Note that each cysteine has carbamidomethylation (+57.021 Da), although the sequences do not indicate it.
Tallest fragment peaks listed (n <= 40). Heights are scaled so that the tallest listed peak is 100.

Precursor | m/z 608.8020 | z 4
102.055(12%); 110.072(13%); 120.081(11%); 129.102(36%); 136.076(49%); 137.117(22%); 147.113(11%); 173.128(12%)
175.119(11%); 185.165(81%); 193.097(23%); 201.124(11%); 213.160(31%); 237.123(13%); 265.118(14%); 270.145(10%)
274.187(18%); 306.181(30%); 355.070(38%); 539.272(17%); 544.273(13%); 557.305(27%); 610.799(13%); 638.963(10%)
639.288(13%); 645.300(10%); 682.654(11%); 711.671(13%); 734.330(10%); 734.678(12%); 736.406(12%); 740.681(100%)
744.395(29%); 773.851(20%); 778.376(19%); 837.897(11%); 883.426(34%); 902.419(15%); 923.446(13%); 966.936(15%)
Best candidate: VLSSIEQ(+0.98)KSNEEGSEEKGPEVR (confidence 0.95)
Chemical formula: C100H166N28O42
Calculated monoisotopic mass: 2431.1714 Da
Precursor error: +3.1 ppm
Bonds covered: 11 of 21
Protein match: 14-3-3 protein sigma (SFN, P31947)
Organism: Homo sapiens
Neutral mass: 2431.179 Da
Peak labels: y20(3+) = 740.681 | a2 = 185.165 | b2 = 213.160 | y5 = 557.305 | y14(2+) = 773.851 | y21(3+) = 778.376 | y2 = 274.187 | y16(2+) = 902.419 | y19(3+) = 711.671 | y10(2+) = 544.273 | Imm-E = 102.055 | internal LS-CO = 173.128 | y15(2+) = 837.897 | internal LS = 201.124 | y18(3+) = 682.654 | y1 = 175.119

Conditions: The sample analysed here came from Homo sapiens. Sample conditions: material: prostate tissue, FFPE radical prostatectomy; extract: whole cell protein extract, FASP digest; method: super-SILAC spike-in, SAX fractionation, Q Exactive. Digestion of the proteins employed trypsin. Fragmentation type: HCD.